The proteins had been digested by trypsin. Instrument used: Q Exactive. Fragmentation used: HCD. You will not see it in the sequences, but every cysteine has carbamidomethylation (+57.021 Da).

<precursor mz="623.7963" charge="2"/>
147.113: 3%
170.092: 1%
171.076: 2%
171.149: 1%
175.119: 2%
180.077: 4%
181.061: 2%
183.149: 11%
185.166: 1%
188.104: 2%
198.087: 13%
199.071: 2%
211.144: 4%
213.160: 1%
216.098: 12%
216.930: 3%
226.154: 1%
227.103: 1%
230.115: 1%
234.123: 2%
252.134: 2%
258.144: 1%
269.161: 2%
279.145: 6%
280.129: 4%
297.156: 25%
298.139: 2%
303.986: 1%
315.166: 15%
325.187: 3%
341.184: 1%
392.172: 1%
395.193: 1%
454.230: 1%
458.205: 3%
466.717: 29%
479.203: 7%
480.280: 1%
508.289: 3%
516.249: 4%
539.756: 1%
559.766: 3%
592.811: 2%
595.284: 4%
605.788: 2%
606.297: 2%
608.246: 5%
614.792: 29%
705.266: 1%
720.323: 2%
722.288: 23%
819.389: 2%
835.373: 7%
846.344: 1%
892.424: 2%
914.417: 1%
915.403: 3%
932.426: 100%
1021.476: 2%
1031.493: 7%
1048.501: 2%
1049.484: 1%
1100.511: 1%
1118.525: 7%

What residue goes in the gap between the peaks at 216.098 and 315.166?
Difference 99.068, in line with valine (V) (residue mass 99.068).

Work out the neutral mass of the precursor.
1245.578 Da; that is (m/z − 1.00728) times 2.

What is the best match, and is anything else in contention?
{"QSVPINESCGR": "99%"}

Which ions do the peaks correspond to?
175.119 (y1+) | 183.149 (internal PI-CO) | 188.104 (a2+) | 198.087 (b2-H2O+) | 199.071 (b2-NH3+) | 211.144 (internal PI) | 216.098 (b2+) | 297.156 (b3-H2O+) | 298.139 (b3-NH3+) | 315.166 (b3+) | 325.187 (internal PIN) | 392.172 (y3+) | 395.193 (b4-NH3+) | 454.230 (internal PINE) | 458.205 (y8-NH3++) | 466.717 (y8++) | 479.203 (y4+) | 516.249 (y9++) | 559.766 (y10++) | 608.246 (y5+) | 614.792 (precursor-H2O++) | 705.266 (y6-NH3+) | 722.288 (y6+) | 835.373 (y7+) | 914.417 (y8-H2O+) | 915.403 (y8-NH3+) | 932.426 (y8+) | 1031.493 (y9+) | 1100.511 (y10-H2O+) | 1118.525 (y10+)

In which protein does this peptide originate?
Zyxin (ZYX, F6PUM3), residues 418 to 428.